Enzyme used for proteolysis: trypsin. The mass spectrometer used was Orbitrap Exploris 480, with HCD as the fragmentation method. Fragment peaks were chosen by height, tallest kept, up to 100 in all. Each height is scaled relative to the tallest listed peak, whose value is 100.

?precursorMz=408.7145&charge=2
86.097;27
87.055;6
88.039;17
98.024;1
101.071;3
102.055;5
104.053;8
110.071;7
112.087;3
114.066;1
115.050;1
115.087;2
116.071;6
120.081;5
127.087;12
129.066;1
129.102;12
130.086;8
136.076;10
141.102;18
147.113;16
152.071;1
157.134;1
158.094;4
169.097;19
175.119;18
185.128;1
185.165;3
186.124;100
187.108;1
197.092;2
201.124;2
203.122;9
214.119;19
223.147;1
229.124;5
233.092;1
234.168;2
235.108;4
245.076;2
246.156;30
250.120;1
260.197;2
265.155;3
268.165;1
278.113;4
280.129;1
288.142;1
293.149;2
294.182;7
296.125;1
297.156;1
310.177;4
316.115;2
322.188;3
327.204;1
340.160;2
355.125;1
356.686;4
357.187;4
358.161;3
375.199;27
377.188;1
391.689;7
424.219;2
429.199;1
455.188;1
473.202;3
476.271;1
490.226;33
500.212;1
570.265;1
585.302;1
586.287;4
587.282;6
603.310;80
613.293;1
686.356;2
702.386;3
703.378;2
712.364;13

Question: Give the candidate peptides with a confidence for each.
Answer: NVLDEAR [almost certain]

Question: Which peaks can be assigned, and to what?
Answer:
a2: 186.124
y5: 603.310
y4: 490.226
y2: 246.156
y3: 375.199
L/I immonium: 86.097
b2: 214.119
y1: 175.119
D immonium: 88.039
a1: 87.055
E immonium: 102.055
y1-NH3: 158.094
b3-NH3: 310.177
y3-H2O: 357.187
y5-NH3: 586.287
internal LDE: 358.161
R-NH3 immonium: 112.087
y4-NH3: 473.202
internal DE: 245.076
b4-H2O: 424.219
internal DEA: 316.115
b2-NH3: 197.092
b3: 327.204
y5-H2O: 585.302
internal LDEA: 429.199

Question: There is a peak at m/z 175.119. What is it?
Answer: m/z 175.119 is assigned as y1, that is, the last residue (R), charge 1+.

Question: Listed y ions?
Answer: y1, y2, y3, y4 and y5.

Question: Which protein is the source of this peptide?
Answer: V-type proton ATPase subunit E (732990, Q1HPS9), residues 93 to 99.